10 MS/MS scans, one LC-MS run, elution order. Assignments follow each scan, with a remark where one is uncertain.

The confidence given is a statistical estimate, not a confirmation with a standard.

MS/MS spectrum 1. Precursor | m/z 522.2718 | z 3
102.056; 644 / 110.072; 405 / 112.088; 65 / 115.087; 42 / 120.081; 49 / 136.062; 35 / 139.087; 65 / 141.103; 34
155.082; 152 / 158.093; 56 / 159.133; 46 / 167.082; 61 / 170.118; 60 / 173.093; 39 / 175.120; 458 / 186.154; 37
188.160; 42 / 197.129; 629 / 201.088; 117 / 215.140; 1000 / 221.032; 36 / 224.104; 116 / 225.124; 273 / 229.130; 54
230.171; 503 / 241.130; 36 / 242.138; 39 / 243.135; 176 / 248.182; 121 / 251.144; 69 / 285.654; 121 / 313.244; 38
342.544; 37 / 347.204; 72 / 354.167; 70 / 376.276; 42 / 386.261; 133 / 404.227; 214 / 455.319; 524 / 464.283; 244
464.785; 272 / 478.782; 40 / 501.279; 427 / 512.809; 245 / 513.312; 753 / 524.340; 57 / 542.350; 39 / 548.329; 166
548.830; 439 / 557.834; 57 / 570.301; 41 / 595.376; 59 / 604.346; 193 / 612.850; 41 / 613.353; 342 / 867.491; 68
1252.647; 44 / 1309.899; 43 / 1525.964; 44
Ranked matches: no confident match

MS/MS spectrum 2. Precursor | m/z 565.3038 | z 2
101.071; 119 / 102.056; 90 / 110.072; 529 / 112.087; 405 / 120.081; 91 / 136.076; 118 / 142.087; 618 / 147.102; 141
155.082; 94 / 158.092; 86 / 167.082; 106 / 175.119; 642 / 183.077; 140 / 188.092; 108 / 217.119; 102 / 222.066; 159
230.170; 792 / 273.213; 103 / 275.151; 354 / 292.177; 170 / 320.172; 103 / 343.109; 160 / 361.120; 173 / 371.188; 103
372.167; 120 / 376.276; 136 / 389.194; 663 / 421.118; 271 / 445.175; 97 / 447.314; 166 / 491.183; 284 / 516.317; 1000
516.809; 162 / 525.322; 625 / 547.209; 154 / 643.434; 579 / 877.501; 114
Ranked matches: no peptide assigned

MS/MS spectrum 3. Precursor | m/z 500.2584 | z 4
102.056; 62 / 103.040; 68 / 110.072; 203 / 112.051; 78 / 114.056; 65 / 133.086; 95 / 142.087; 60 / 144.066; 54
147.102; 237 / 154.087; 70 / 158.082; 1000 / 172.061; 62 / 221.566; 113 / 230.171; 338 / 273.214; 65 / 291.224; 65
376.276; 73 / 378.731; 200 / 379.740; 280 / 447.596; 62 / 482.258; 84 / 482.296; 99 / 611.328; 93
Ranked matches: no reliable match

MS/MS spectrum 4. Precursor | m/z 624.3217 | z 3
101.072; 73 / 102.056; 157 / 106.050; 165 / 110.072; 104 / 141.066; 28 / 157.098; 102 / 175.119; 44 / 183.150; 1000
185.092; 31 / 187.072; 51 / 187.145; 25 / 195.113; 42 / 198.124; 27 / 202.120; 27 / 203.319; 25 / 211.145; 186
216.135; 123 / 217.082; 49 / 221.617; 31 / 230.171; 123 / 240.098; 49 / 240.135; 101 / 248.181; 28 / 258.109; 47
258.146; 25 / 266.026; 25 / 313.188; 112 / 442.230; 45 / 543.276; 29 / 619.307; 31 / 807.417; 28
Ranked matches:
1. [+42.0106]-NTELVAMEPGVSRNGVR (0.45)
Annotated peaks: y1 at 175.119 | y15++ at 807.417 | b2 at 258.109 | b2-H2O at 240.098 | imm E at 102.056

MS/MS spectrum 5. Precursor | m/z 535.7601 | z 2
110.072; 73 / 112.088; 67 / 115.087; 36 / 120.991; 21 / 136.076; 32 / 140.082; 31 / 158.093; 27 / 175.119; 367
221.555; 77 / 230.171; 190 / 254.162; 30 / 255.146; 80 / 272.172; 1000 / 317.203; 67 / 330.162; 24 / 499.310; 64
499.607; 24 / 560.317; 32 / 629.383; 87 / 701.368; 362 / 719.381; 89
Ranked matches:
1. [+229.1629]-SLS[+79.9663]SDPR (0.70)
2. [+229.1629]-SLSS[+79.9663]DPR (0.15)
The site of the modification is ambiguous.
Taxon: Mus musculus
Annotated peaks (best match): y1 at 175.119 | y2 at 272.172 | b1 at 317.203 | y1-NH3 at 158.093 | y2-H2O at 254.162 | y2-NH3 at 255.146 | b3-H3PO4 at 499.310 | b5-H3PO4 at 701.368 | imm R-NH3 at 112.088 | whole tag at 230.171

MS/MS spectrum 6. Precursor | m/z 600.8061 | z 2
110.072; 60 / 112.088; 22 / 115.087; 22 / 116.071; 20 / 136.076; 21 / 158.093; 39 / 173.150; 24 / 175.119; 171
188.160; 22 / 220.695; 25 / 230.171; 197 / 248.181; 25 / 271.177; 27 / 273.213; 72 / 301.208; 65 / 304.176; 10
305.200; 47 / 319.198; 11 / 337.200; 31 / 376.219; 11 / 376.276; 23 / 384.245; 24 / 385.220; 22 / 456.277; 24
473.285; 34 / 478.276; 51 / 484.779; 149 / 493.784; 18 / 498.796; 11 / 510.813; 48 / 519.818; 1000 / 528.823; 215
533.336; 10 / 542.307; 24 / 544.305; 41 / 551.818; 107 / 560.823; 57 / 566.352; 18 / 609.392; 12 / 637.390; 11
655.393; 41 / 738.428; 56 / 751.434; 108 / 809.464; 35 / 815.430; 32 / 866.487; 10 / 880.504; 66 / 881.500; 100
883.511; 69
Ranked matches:
1. [+229.1629]-AM[+15.9949]LS[+79.9663]ANIR (0.95)
Monoisotopic mass: 1199.5936 Da
Error: +3.3 ppm
Share of listed intensity explained: 27%
Annotated peaks: y1 at 175.119 | y4 at 473.285 | b1 at 301.208 | y1-NH3 at 158.093 | y2-NH3 at 271.177 | y3-NH3 at 385.220 | y5-H3PO4 at 542.307 | y6-H3PO4 at 655.393 | b2-CH4SO at 384.245 | b6-H3PO4 at 815.430 | a1 at 273.213 | a3 at 533.336 | parent-H3PO4++ at 551.818 | imm R-NH3 at 112.088 | whole tag at 230.171

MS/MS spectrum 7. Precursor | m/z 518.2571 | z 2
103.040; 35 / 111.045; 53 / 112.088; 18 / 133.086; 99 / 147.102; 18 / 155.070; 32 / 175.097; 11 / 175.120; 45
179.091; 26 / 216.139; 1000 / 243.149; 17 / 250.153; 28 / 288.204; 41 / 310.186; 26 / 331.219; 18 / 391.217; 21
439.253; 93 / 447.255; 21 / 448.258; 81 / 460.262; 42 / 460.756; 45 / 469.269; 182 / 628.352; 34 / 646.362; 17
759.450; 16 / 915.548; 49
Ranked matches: unassigned

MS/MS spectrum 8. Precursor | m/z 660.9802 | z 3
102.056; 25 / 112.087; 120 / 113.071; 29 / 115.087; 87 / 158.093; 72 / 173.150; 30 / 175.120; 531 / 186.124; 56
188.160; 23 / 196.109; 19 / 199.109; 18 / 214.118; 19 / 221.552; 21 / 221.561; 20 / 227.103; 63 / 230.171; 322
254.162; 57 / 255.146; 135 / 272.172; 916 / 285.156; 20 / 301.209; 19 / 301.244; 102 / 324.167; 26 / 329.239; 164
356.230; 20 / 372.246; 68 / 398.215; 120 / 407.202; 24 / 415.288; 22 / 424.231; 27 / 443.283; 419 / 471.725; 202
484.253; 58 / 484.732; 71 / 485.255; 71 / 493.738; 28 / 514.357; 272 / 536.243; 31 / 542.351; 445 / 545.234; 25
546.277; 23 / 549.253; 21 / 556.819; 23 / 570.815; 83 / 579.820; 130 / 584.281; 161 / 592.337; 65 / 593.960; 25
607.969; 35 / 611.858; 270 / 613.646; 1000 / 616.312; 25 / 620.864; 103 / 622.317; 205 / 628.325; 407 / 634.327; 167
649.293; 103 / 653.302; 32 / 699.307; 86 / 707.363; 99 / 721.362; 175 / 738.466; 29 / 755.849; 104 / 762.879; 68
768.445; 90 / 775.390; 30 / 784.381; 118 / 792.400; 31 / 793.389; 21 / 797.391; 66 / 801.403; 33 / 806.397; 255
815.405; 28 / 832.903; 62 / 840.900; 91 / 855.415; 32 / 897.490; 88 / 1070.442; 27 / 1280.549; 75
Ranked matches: no peptide assigned

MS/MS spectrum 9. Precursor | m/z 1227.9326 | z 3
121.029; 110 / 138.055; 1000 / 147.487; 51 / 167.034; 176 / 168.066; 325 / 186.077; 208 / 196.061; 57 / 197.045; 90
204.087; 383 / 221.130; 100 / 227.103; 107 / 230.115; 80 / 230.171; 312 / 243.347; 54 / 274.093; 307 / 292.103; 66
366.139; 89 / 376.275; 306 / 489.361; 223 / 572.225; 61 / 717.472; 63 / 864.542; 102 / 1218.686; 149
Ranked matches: unassigned

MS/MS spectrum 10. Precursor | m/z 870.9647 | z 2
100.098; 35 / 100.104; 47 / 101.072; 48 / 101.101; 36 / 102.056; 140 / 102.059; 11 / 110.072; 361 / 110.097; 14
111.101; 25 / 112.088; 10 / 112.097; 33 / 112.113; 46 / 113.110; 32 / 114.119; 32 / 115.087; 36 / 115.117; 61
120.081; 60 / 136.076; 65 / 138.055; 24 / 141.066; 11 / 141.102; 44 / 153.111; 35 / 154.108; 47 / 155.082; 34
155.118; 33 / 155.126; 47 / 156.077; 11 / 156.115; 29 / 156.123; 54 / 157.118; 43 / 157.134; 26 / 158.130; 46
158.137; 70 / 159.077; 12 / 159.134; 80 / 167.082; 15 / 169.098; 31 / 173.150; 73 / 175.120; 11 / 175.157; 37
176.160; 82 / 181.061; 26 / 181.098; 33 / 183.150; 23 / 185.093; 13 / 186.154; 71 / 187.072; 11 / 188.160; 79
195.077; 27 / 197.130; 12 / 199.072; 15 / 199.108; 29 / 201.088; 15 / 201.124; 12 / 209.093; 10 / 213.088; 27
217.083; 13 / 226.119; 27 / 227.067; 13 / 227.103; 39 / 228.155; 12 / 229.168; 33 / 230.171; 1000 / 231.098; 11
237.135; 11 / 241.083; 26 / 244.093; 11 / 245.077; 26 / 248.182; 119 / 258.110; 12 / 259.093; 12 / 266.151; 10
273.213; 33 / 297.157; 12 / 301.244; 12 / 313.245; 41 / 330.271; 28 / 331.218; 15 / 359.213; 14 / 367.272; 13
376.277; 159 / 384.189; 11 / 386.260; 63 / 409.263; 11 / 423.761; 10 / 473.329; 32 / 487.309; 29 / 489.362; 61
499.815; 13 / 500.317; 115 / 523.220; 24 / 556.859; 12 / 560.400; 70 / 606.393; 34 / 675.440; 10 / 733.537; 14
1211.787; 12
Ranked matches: no peptide assigned

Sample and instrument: Source species: Mus musculus. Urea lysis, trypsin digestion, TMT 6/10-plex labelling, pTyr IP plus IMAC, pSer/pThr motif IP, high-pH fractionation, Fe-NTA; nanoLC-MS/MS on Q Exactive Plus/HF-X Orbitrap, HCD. Conditions of this sample: method: TMT labelled, phosphopeptide enrichment, LC-MS/MS. The protein sample was treated with trypsin for digestion. Note that fragmentation was by HCD.